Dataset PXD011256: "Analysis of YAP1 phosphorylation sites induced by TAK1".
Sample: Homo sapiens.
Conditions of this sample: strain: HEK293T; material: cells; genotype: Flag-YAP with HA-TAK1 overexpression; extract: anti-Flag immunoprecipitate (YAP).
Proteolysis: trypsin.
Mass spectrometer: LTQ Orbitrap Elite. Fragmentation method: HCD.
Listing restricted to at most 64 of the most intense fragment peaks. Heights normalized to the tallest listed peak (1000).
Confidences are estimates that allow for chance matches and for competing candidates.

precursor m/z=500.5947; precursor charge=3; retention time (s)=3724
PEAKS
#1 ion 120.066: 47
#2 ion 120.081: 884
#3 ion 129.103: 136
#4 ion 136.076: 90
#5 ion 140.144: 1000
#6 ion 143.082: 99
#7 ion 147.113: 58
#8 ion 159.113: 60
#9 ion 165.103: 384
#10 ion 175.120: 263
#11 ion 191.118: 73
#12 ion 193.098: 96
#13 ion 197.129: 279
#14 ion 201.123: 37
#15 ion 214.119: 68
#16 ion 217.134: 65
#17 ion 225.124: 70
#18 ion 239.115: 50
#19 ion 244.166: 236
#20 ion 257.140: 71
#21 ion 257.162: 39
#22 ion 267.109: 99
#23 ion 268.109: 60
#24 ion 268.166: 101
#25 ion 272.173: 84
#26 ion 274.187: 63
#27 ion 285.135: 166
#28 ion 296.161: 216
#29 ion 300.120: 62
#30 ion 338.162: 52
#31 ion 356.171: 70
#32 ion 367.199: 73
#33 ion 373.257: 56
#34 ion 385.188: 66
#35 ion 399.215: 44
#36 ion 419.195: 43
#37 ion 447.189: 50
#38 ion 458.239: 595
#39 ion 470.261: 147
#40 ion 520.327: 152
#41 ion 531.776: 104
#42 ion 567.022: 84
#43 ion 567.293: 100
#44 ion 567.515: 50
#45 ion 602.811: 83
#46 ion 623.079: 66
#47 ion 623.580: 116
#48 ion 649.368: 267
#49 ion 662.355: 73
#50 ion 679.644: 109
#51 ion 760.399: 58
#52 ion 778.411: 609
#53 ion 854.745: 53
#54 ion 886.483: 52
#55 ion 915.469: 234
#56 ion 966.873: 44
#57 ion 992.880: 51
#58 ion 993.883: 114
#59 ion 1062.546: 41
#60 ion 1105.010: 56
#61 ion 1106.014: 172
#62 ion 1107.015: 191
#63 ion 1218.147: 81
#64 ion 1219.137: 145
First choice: [Gln->pyro-Glu]-QLAAAFHEEFVVR
Reliability: secure
Chemical formula: C70H102N18O19; Precursor mass error: +3.6 ppm; Matched intensity: 53%; Bonds covered: 11 of 12; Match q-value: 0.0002; Source protein: RNA-binding protein FXR1 (FXR1, P51114); Measured neutral mass: 1498.762 Da; Residues the ladder does not order: Q1-L2
Annotation:
m/z 175.120: y1
m/z 274.187: y2
m/z 373.257: y3
m/z 520.327: y4
m/z 649.368: y5
m/z 778.411: y6
m/z 915.469: y7
m/z 458.239: y7++
m/z 1062.546: y8
m/z 531.776: y8++
m/z 567.293: y9++
m/z 602.811: y10++
m/z 225.124: b2
m/z 296.161: b3
m/z 367.199: b4
m/z 257.162: y2-NH3
m/z 760.399: y6-H2O
m/z 197.129: a2
m/z 268.166: a3
m/z 143.082: int. AA
m/z 214.119: int. AAA
m/z 239.115: int. HE-CO
m/z 257.140: int. FH-CO
m/z 267.109: int. HE
m/z 285.135: int. FH
m/z 356.171: int. AFH
m/z 120.081: imm(F)